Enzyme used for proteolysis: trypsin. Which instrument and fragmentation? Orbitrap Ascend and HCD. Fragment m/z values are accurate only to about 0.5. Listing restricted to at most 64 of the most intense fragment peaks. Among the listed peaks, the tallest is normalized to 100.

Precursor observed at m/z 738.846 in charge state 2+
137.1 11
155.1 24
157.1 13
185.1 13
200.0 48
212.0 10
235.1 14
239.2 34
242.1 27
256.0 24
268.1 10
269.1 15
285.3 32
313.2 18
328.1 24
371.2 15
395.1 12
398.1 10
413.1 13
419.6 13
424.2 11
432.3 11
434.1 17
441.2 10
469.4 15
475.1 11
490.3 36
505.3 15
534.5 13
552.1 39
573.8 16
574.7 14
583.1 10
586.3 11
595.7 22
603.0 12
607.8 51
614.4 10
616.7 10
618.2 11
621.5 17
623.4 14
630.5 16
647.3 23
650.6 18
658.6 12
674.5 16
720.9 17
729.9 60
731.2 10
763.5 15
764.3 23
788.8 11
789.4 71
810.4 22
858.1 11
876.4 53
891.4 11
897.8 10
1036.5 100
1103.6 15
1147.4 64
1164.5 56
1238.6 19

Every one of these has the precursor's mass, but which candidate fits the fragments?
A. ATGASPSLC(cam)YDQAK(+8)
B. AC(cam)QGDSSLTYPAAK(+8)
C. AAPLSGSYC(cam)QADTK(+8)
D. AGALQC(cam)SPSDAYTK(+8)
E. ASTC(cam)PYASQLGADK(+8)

Option: D; peptide: AGALQC(cam)SPSDAYTK(+8). Matched fragment ions of the b and y series: 2 for A, 4 for B, 5 for C, 14 for D and 2 for E.

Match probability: 99%
Annotated peaks: 137.1 y1-H2O, 155.1 y1, 200.0 b3, 256.0 y2, 285.3 a4, 313.2 b4, 424.2 b5-NH3, 441.2 b5, 490.3 y4, 729.9 prec-H2O^2+, 789.4 y7, 876.4 y8, 1036.5 y9, 1147.4 y10-NH3, 1164.5 y10